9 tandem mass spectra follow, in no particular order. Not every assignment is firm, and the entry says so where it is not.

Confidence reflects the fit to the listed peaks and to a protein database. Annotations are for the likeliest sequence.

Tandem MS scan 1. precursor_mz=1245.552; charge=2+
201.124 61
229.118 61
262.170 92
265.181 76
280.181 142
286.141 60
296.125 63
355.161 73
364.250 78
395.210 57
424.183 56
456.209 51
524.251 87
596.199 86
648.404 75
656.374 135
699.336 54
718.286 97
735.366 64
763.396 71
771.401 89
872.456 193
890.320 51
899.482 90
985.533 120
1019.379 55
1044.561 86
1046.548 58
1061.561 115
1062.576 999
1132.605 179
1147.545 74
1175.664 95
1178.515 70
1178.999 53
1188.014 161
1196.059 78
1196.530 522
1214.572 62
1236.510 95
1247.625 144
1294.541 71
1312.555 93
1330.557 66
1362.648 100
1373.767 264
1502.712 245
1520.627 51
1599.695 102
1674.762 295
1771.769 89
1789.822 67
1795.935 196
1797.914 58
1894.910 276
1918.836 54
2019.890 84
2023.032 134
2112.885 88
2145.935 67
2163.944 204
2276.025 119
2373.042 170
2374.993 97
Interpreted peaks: 265.18 [y2], 364.25 [y3], 648.40 [y6], 1062.58 [y10], 1175.66 [y11], 1373.77 [y13], 1894.91 [y17], 596.20 [b5], 1044.56 [y10-H2O], 2023.03 [y19-H3PO4], 1019.38 [b9-H3PO4], 1330.56 [b12-H3PO4], 286.14 [PST internal], 355.16 [EPQ internal]
Peptide matches: {"TTS[+79.9663]PEPQES[+79.9663]PTLPSTEGQVVNK[+4.0251]": "tentative, 40%", "T[+79.9663]TSPEPQES[+79.9663]PTLPSTEGQVVNK[+4.0251]": "tentative, 40%", "TT[+79.9663]SPEPQES[+79.9663]PTLPSTEGQVVNK[+4.0251]": "doubtful, 10%"}
The doubt is over which residue is modified.
Precursor neutral mass: 2489.089 Da

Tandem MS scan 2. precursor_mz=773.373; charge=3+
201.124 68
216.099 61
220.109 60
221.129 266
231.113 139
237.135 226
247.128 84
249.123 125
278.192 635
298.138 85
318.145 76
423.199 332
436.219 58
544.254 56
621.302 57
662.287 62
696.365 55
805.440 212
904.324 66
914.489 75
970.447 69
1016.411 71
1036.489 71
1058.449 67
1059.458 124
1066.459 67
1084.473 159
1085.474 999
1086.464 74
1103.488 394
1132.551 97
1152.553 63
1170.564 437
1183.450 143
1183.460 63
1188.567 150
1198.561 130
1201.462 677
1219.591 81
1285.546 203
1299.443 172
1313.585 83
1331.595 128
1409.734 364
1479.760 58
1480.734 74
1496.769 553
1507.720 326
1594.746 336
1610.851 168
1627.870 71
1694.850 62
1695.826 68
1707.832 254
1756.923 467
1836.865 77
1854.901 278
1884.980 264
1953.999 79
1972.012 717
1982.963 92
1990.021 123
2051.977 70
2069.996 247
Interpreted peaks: 278.19 [y2], 1507.72 [y12], 1594.75 [y13], 1707.83 [y14], 1854.90 [y15], 1982.96 [y17], 2070.00 [y18], 249.12 [b2], 1409.73 [y12-H3PO4], 1496.77 [y13-H3PO4], 1756.92 [y15-H3PO4], 914.49 [y16-H3PO4(2+)], 1884.98 [y17-H3PO4], 1972.01 [y18-H3PO4], 2051.98 [y18-H2O], 231.11 [b2-H2O], 318.15 [b3-H2O], 221.13 [a2], 201.12 [LS internal], 216.10 [SGA internal]
Peptide matches: {"FTSGAFLSPSVSVQEC[+57.0215]R[+6.0201]T[+79.9663]PR[+6.0201]": "leaning, 75%", "FTSGAFLSPSVS[+79.9663]VQEC[+57.0215]R[+6.0201]TPR[+6.0201]": "doubtful, 10%", "FTSGAFLSPS[+79.9663]VSVQEC[+57.0215]R[+6.0201]TPR[+6.0201]": "doubtful, 5%"}
The doubt is over which residue is modified.
Precursor neutral mass: 2317.097 Da

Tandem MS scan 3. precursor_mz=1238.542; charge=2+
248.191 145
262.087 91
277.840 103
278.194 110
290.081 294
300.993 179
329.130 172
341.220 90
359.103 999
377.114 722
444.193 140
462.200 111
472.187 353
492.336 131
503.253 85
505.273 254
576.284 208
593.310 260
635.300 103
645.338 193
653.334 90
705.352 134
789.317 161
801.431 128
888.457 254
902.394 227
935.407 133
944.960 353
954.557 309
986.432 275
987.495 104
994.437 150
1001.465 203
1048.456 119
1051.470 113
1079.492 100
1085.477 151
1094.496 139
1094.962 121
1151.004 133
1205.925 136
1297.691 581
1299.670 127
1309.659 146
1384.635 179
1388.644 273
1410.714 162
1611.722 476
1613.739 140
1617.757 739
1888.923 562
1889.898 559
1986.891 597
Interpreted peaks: 248.19 [y2], 505.27 [y4], 986.43 [y9], 1986.89 [y18], 290.08 [b2], 377.11 [b3], 645.34 [y6-H3PO4], 801.43 [y8-H3PO4], 888.46 [y9-H3PO4], 1888.92 [y18-H3PO4], 944.96 [y18-H3PO4(2+)], 359.10 [b3-H2O], 472.19 [b4-H2O], 262.09 [a2], 329.13 [PAC[+57.0215] internal]
Peptide matches: {"C[+57.0215]ESIPAC[+57.0215]TTEELVSGVAS[+79.9663]PC[+57.0215]PK[+4.0251]": "fairly confident, 90%"}
Share of listed intensity explained: 42%
Backbone bonds with an ion: 6 of 21
Precursor neutral mass: 2475.069 Da
Order not fixed by the main ion series: C1-E2, P5-V13, S14-S18, P19-C20, P21-K22

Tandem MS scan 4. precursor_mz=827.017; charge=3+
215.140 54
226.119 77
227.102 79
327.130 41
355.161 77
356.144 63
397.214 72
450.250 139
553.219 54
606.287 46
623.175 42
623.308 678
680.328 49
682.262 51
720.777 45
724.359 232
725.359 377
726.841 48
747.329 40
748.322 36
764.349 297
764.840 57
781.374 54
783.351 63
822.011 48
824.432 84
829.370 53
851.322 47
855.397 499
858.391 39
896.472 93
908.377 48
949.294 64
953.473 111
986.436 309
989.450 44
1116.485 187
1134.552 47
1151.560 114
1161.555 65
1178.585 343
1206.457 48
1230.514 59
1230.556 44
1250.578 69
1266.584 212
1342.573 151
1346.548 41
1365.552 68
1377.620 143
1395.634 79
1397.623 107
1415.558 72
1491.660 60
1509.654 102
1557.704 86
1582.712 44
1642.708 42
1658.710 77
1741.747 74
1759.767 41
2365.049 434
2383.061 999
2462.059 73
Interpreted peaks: 397.21 [y3], 623.31 [y5], 724.36 [y6], 855.40 [y7], 986.44 [y8], 1230.51 [y10], 764.35 [b6], 896.47 [b7], 606.29 [y5-NH3], 747.33 [b6-NH3], 1116.49 [b9-H2O], 1151.56 [b10-H3PO4], 1266.58 [b11-H3PO4], 1346.55 [b11-H2O], 1395.63 [b12-H3PO4], 215.14 [a2]
Peptide matches: {"ELDR[+6.0201]EDK[+4.0251]AS[+79.9663]DDEMMTPESER[+6.0201]": "fairly confident, 90%"}
Share of listed intensity explained: 37%
Backbone bonds with an ion: 8 of 19
Precursor neutral mass: 2478.029 Da
Order not fixed by the main ion series: E1-D6, A8-D10, D11-E12, P16-E17, S18-R20

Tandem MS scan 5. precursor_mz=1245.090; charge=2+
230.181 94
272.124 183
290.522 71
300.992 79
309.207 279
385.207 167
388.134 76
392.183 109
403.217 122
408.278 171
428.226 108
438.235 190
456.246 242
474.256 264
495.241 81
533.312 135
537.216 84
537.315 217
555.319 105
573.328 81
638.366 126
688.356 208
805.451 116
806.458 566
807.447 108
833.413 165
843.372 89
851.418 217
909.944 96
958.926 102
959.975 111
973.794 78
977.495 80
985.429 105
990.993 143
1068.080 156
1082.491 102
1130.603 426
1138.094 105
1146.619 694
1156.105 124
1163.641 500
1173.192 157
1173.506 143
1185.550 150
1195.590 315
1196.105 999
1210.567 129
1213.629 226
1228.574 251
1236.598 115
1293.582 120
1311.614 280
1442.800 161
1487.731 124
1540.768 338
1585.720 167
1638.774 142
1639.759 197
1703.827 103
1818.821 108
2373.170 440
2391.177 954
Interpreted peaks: 309.21 [y3], 408.28 [y4], 537.32 [y5], 638.37 [y6], 806.46 [y8], 1228.57 [y12], 1638.77 [y15], 958.93 [y17(2+)], 403.22 [b4], 474.26 [b5], 573.33 [b6], 688.36 [b7], 851.42 [b8], 1130.60 [y12-H3PO4], 1210.57 [y12-H2O], 1311.61 [y13-H3PO4], 1540.77 [y15-H3PO4], 1703.83 [y16-H3PO4], 909.94 [y17-H3PO4(2+)], 272.12 [b3-H2O], 385.21 [b4-H2O], 456.25 [b5-H2O], 555.32 [b6-H2O], 833.41 [b8-H2O], 1163.64 [b11-H3PO4], 1585.72 [b15-H3PO4], 1082.49 [b20-NH3(2+)], 1196.11 [parent-H3PO4(2+)], 1236.60 [parent-NH3(2+)], 230.18 [PK[+4.0251] internal]
Peptide matches: {"STTLAVDYPK[+4.0251]T[+79.9663]PTGS[+79.9663]PATEVSAK[+4.0251]": "fairly confident, 95%"}
Share of listed intensity explained: 54%
Backbone bonds with an ion: 11 of 22
Precursor neutral mass: 2488.165 Da
Order not fixed by the main ion series: S1-L4, P9-T11, P12-S15, P16-A17, S21-K23

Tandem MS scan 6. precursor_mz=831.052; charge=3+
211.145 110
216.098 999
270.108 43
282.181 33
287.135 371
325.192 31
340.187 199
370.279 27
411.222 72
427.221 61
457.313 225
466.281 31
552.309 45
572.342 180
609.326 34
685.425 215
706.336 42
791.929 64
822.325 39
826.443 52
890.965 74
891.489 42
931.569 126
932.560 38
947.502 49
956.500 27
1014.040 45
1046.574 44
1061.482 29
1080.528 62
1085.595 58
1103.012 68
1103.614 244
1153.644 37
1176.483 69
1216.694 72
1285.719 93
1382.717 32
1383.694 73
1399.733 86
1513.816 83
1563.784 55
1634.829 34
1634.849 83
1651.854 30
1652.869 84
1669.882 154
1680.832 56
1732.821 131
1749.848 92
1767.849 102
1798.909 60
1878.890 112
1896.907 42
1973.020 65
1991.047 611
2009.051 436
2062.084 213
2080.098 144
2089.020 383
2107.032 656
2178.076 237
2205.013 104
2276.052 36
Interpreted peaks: 370.28 [y3], 457.31 [y4], 572.34 [y5], 685.43 [y6], 931.57 [y8], 466.28 [y8(2+)], 1103.61 [y10], 552.31 [y10(2+)], 1216.69 [y11], 1383.69 [y12], 2205.01 [y19], 1103.01 [y19(2+)], 2276.05 [y20], 216.10 [b2], 287.14 [b3], 1085.60 [y10-H2O], 1285.72 [y12-H3PO4], 1513.82 [y14-H3PO4], 1680.83 [y15-H3PO4], 1767.85 [y16-H3PO4], 1896.91 [y17-H3PO4], 2107.03 [y19-H3PO4], 2178.08 [y20-H3PO4], 270.11 [b3-NH3], 211.15 [PL internal], 282.18 [APL internal], 340.19 [PLE internal], 411.22 [APLE internal], 427.22 [PLES internal]
Peptide matches: {"SQAPLESS[+79.9663]LDS[+79.9663]LGDVFLDSGR[+6.0201]K[+4.0251]": "leaning, 65%", "SQAPLES[+79.9663]SLDS[+79.9663]LGDVFLDSGR[+6.0201]K[+4.0251]": "doubtful, 35%"}
The doubt is over which residue is modified.
Precursor neutral mass: 2490.134 Da

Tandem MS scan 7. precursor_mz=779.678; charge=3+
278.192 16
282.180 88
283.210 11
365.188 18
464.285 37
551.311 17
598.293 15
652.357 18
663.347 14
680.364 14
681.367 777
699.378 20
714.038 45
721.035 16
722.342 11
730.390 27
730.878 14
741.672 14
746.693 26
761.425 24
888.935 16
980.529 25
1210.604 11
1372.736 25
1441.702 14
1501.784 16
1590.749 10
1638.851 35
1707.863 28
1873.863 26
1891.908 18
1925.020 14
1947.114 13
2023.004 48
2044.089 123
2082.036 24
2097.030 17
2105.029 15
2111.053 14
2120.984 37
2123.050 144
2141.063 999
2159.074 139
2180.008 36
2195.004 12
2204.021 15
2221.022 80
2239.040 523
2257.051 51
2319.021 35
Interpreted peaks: 551.31 [y4], 652.36 [y5], 980.53 [y8], 1210.60 [y10], 1372.74 [y11], 1501.78 [y12], 1638.85 [y13], 365.19 [b3], 1707.86 [y14-H3PO4]
Peptide matches: {"SR[+6.0201]DS[+79.9663]S[+79.9663]HER[+6.0201]TESQLTPC[+57.0215]IR[+6.0201]": "leaning, 70%", "S[+79.9663]R[+6.0201]DSS[+79.9663]HER[+6.0201]TESQLTPC[+57.0215]IR[+6.0201]": "doubtful, 10%", "S[+79.9663]R[+6.0201]DS[+79.9663]SHER[+6.0201]TESQLTPC[+57.0215]IR[+6.0201]": "doubtful, 10%"}
The doubt is over which residue is modified.
Precursor neutral mass: 2336.012 Da

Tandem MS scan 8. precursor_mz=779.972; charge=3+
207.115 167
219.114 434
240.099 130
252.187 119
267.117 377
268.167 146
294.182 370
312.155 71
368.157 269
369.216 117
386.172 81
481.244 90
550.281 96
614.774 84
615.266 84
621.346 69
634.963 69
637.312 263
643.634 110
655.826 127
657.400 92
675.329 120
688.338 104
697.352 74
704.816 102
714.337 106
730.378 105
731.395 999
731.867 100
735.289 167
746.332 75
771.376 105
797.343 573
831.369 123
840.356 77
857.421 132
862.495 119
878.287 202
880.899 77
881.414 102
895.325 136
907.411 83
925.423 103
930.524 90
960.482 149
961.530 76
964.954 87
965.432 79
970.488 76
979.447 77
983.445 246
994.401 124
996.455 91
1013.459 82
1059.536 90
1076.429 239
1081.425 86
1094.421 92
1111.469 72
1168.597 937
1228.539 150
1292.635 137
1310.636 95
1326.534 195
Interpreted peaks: 252.19 [y2], 735.29 [y6], 895.33 [y7], 994.40 [y8], 1081.43 [y9], 1094.42 [b11], 550.28 [y5-H3PO4], 637.31 [y6-H3PO4], 797.34 [y7-H3PO4], 878.29 [y7-NH3], 983.45 [y9-H3PO4], 746.33 [y15-H3PO4(2+)], 996.46 [b11-H3PO4], 1076.43 [b11-H2O], 1326.53 [b13-H2O], 207.12 [a2]
Peptide matches: {"AYS[+79.9663]PLHGGSGSYSVC[+57.0215]SNS[+79.9663]DTK[+4.0251]": "leaning, 70%", "AYSPLHGGS[+79.9663]GSYSVC[+57.0215]SNS[+79.9663]DTK[+4.0251]": "doubtful, 10%", "another sequence or form": "doubtful, 20%"}
The doubt is over which residue is modified.
Precursor neutral mass: 2336.894 Da

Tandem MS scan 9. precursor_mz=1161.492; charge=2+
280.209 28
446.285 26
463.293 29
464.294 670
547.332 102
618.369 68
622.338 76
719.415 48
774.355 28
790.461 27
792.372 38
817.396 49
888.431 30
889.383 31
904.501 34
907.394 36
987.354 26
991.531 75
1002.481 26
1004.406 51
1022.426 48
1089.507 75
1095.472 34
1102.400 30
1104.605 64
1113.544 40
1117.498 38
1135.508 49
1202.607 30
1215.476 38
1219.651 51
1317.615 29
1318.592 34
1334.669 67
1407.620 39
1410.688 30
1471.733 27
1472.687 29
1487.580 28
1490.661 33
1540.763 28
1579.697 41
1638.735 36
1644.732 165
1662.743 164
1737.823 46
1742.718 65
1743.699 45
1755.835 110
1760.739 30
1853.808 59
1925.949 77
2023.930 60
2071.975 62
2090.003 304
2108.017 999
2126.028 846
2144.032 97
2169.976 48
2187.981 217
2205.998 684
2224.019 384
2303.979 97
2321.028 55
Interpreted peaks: 280.21 [y2], 464.29 [y4], 817.40 [y7], 888.43 [y8], 1002.48 [y9], 1089.51 [y10], 1317.62 [y12], 446.29 [y4-H2O], 547.33 [y5-H3PO4], 618.37 [y6-H3PO4], 719.42 [y7-H3PO4], 790.46 [y8-H3PO4], 904.50 [y9-H3PO4], 991.53 [y10-H3PO4], 1104.61 [y11-H3PO4], 1219.65 [y12-H3PO4], 1334.67 [y13-H3PO4], 1471.73 [y14-H3PO4], 1638.74 [y15-H3PO4], 1853.81 [y17-H3PO4], 2023.93 [y19-H3PO4], 792.37 [b8-H3PO4], 907.39 [b9-H3PO4], 987.35 [b9-H2O], 1022.43 [b10-H3PO4], 1102.40 [b10-H2O], 1135.51 [b11-H3PO4], 1215.48 [b11-H2O], 1407.62 [b14-H3PO4], 1487.58 [b14-H2O], 1579.70 [b16-H3PO4]
Peptide matches: {"EAGLSQS[+79.9663]HDDLSNATAT[+79.9663]PSVR[+6.0201]": "leaning, 65%", "EAGLS[+79.9663]QSHDDLSNATAT[+79.9663]PSVR[+6.0201]": "doubtful, 30%"}
The doubt is over which residue is modified.
Precursor neutral mass: 2320.969 Da

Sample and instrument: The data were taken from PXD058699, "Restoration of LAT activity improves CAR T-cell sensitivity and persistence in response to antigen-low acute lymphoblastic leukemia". Organism of origin: Homo sapiens. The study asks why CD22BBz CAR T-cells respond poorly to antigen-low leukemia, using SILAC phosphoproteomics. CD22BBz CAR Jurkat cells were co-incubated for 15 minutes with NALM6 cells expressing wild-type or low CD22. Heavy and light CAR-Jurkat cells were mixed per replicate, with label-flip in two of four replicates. Digestion protease: trypsin. Measurements were performed with Q Exactive HF-X as the instrument. Peaks come from MaxQuant's processed lists, in which most multiply charged fragments are given as 1+.